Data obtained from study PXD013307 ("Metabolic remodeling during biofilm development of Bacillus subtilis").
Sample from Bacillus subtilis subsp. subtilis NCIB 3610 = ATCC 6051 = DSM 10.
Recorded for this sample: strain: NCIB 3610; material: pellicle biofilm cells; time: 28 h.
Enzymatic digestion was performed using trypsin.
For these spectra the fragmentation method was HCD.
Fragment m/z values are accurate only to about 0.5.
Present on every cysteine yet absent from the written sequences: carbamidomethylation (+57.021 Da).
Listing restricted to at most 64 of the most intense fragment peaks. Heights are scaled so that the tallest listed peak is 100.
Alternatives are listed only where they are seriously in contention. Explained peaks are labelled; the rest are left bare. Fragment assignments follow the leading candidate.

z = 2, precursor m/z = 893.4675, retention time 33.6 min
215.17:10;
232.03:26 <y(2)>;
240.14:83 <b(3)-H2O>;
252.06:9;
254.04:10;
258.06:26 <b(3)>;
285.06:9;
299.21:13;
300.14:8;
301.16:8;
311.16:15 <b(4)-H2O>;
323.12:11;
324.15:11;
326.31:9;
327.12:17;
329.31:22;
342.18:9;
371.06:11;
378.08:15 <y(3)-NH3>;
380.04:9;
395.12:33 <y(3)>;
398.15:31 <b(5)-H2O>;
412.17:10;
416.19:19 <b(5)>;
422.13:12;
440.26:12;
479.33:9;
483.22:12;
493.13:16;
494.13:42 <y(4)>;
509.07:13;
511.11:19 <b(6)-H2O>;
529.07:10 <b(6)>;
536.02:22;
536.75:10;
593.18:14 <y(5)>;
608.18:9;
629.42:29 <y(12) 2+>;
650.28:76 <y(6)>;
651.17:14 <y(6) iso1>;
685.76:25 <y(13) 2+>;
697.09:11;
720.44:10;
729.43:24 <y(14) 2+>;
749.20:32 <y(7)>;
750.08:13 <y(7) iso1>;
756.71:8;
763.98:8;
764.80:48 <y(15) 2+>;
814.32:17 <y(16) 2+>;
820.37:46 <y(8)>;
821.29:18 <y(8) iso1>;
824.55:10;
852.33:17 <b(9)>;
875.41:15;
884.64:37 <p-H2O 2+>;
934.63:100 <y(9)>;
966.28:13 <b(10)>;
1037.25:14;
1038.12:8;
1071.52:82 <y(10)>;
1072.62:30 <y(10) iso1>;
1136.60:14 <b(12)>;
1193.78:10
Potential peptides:
  GTVASLGEHNAVGVVYGR, confident
Formula: C77H124N24O25 | Mass error: +2.0 ppm | Intensity explained: 71% | Protein match: NADH dehydrogenase-like protein YumB (yumB, O05267) | Position in protein: 352-369 | Taxon: Bacillus subtilis | Observed mass: 1784.920 Da